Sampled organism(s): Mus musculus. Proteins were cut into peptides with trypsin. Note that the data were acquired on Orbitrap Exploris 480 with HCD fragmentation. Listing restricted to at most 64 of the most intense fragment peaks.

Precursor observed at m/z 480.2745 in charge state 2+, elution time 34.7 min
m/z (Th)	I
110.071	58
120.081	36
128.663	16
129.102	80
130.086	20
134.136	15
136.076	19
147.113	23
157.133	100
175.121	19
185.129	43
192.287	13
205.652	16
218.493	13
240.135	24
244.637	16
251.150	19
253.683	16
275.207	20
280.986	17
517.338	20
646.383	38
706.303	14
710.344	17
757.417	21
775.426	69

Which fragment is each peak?
147.113	y1
275.207	y2
517.338	y4
646.383	y5
775.426	y6
185.129	b2
129.102	y1-H2O
130.086	y1-NH3
757.417	y6-H2O
157.133	a2

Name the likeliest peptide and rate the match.
ALEELEKK - high, 99%

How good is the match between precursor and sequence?
The calculated m/z equals 480.2740; accordingly, the error equals +1.0 ppm.

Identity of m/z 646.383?
m/z 646.383 is due to y5, that is, the last 5 residues (ELEKK), charge 1+.

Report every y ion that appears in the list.
y1, y2, y4, y5 and y6.